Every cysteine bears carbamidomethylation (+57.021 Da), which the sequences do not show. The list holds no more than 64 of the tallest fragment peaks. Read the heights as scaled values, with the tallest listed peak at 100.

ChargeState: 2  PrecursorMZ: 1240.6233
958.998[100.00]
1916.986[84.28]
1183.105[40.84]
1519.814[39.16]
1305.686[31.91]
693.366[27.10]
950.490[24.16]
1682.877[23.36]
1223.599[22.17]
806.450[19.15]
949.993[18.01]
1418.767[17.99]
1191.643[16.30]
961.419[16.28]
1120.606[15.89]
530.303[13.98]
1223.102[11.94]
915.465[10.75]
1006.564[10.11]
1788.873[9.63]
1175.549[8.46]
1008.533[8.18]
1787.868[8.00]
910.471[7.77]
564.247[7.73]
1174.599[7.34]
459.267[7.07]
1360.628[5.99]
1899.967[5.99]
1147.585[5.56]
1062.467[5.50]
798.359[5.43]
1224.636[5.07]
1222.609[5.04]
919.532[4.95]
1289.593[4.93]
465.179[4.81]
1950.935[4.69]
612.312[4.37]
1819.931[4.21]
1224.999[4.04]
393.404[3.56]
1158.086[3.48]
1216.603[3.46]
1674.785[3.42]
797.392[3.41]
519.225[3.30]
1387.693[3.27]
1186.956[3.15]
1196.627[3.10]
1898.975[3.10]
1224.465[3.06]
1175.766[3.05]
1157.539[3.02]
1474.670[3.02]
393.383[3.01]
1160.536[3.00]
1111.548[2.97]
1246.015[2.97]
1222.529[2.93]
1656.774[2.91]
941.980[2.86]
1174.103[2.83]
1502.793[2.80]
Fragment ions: y4 (459.267), y5 +A (530.303), y6 +Y (693.366), y7 +I (806.450), y8 +I (919.532), y9 +S (1006.564), y10 +N (1120.606), y11 +A (1191.643), y12 +N (1305.686), y13 +L (1418.767), y14 +T (1519.814), y15 +Y (1682.877), y16 +H (1819.931), y16++ (910.471), y17 +P (1916.986), y17++ (958.998), y18++ +V (1008.533), y20++ +MF (1147.585), y21++ +A (1183.105), b4 (465.179), b5 +V (564.247), b7 +PH (798.359), b8 +Y (961.419), b9 +T (1062.467), b10 +L (1175.549), b11 +N (1289.593), b12 +A (1360.628), b13 +N (1474.670), b15 +SI (1674.785), b16 +I (1787.868), b17 +Y (1950.935), y14-NH3 (1502.793), y17-H2O (1898.975), y17-NH3 (1899.967), y17-H2O++ (949.993), y17-NH3++ (950.490), y21-H2O++ (1174.103), b10-H2O (1157.539), b15-H2O (1656.774), int. PHYTL (612.312), y21-H2O++ iso1 (1174.599), b16 iso1 (1788.873)
Sequence: N(+0.98)AMFVPHYTLNANSIIYALNGR 99%
PTMs: deamidation on N1 | Elemental formula: C112H170N30O32S | Calculated monoisotopic mass: 2479.2318 Da | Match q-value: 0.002 | Measured neutral mass: 2479.232 Da | Order not shown by the fragments: M3-F4, L19-R22

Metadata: Proteins were digested with trypsin. Fragment spectra were generated by CID and measured on LTQ Orbitrap.